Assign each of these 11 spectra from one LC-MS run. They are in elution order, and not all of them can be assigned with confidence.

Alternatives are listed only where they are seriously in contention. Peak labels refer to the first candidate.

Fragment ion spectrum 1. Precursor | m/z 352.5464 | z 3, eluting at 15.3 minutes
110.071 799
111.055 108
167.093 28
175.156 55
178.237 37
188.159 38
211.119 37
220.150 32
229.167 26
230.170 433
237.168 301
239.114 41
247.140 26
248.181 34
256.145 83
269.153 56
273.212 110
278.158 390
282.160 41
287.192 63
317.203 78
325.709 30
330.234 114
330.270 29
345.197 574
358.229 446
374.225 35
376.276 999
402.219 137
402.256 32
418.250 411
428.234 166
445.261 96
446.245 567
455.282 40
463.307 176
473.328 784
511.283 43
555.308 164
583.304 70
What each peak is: no assignments
Best candidate: not identified

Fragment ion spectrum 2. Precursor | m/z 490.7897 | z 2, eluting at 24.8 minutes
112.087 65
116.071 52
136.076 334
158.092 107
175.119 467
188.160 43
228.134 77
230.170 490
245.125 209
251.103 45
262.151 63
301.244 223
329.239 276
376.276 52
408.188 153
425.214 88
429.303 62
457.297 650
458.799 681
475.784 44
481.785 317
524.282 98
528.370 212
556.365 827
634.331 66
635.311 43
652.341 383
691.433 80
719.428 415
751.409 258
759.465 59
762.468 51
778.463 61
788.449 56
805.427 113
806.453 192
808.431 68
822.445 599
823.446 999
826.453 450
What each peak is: no assignments
Best candidate: unknown

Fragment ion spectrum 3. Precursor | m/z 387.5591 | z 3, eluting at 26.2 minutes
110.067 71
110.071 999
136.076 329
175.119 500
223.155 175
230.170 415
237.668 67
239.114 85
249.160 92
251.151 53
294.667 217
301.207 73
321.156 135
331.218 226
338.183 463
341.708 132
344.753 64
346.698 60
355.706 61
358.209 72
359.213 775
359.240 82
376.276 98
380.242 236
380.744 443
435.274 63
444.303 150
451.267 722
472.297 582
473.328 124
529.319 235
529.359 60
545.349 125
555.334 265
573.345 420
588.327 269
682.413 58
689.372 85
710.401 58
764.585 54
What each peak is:
m/z 175.119: y1
m/z 338.183: y2
m/z 451.267: y3
m/z 588.327: y4
m/z 294.667: y4 2+
m/z 689.372: y5
m/z 359.213: b1
m/z 472.297: b2
m/z 573.345: b3
m/z 710.401: b4
m/z 355.706: b4 2+
m/z 321.156: y2-NH3
m/z 555.334: b3-H2O
m/z 346.698: b4-H2O 2+
m/z 331.218: a1
m/z 444.303: a2
m/z 545.349: a3
m/z 682.413: a4
m/z 223.155: int(HI-CO)
m/z 239.114: int(TH)
m/z 251.151: int(HI)
m/z 110.071: immonium H
m/z 136.076: immonium Y
m/z 230.170: whole tag
Best candidate: (tmt)-ELTHIYR
ID confidence: 90%
Mass error: +0.2 ppm | From protein: Oxysterol-binding protein (OSBP, A0ABI8APW9) | Position in protein: 783-789

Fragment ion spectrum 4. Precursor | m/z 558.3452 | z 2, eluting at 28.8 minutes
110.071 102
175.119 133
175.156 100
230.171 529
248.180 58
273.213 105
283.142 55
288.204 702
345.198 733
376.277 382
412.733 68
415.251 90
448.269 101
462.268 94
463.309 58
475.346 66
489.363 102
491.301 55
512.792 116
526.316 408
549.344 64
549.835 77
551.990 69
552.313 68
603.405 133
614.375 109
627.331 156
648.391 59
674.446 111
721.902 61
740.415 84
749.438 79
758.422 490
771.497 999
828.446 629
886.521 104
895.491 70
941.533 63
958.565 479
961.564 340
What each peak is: no assignments
Best candidate: none found

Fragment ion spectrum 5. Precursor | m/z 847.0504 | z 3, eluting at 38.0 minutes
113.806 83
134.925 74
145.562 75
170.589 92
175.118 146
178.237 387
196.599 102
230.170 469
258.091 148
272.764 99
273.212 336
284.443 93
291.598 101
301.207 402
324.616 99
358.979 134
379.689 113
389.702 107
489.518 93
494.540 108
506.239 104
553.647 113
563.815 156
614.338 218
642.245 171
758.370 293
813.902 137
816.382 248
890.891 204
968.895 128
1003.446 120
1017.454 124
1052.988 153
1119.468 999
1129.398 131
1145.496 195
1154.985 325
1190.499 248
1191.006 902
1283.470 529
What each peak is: no assignments
Best candidate: unknown

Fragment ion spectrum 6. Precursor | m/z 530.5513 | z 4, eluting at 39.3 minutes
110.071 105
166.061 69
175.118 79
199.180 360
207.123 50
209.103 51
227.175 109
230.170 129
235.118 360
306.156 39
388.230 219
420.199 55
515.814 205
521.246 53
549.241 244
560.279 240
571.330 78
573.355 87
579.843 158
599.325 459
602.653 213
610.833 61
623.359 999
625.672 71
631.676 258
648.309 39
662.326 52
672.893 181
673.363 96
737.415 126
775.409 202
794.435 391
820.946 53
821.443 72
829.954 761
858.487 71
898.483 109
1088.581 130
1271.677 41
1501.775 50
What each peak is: no assignments
Best candidate: unknown

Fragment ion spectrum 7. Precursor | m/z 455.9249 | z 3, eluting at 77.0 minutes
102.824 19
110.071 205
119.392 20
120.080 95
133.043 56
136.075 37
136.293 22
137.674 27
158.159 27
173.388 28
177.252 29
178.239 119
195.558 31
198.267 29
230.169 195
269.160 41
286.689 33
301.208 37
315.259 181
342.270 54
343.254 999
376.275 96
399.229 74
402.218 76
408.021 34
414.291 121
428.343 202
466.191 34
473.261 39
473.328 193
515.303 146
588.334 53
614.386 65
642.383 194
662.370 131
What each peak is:
m/z 376.275: y1
m/z 473.328: y2
m/z 402.218: b2
m/z 515.303: b3
m/z 662.370: b4
m/z 120.080: immonium F
m/z 133.043: immonium C(cam)
m/z 230.169: whole tag
Best candidate: (tmt)-GDLFAC(cam)PK(tmt)
ID confidence: 85%
Mass error: +0.0 ppm | From protein: Macro domain-containing protein (OARD1, A0ABI7Z212) | Position in protein: 19-26

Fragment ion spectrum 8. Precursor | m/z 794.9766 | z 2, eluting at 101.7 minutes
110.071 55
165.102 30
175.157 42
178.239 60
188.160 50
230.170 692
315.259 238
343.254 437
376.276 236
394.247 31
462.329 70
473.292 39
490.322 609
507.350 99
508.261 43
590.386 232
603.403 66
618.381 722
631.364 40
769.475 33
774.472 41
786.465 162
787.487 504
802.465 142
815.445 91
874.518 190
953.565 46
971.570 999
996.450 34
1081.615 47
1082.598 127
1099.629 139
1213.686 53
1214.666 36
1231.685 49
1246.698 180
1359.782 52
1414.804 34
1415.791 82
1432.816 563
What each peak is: no assignments
Best candidate: no confident match

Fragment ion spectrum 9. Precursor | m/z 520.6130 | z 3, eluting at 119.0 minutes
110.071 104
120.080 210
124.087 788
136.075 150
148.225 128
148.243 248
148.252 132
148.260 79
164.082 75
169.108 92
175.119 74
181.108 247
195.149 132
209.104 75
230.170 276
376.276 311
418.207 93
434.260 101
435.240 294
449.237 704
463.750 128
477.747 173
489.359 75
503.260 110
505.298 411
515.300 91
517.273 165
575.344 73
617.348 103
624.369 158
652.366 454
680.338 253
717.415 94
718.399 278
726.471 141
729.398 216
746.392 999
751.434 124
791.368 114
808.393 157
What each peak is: no assignments
Best candidate: no confident match
Several fragments fit a peptide of similar m/z: (tmt)-GFAFVQYVNER (3+, m/z 520.28): y1 175.119, y3 418.207, b2 434.260, b3 505.298, y4 517.273, b4 652.366, y5 680.338, b5 751.434, y6 808.393

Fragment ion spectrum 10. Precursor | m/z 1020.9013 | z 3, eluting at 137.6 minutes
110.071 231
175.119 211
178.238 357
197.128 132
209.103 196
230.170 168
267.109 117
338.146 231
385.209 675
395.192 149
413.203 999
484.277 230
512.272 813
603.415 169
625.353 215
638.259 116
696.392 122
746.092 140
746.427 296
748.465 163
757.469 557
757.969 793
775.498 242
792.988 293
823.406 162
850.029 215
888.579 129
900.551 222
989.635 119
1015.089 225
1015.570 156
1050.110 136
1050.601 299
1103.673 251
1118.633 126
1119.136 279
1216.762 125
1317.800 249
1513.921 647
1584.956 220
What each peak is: no assignments
Best candidate: unassigned

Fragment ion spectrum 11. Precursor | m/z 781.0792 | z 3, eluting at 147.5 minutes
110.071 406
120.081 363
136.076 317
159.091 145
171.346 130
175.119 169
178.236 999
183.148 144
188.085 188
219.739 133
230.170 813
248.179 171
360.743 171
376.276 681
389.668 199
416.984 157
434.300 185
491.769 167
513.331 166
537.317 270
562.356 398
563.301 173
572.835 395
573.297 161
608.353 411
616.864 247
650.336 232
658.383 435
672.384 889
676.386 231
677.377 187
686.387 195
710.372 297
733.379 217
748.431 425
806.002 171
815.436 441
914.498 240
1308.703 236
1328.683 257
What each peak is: no assignments
Best candidate: none found

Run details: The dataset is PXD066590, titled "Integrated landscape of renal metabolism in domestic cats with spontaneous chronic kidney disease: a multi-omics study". Species sampled: Felis catus. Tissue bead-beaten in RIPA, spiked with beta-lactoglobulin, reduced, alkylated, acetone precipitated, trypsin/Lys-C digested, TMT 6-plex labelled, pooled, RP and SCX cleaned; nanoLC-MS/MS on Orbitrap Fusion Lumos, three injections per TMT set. Conditions of this sample: material: kidney medulla. The enzyme used for digestion was trypsin. Mass spectrometer used: Orbitrap Fusion Lumos.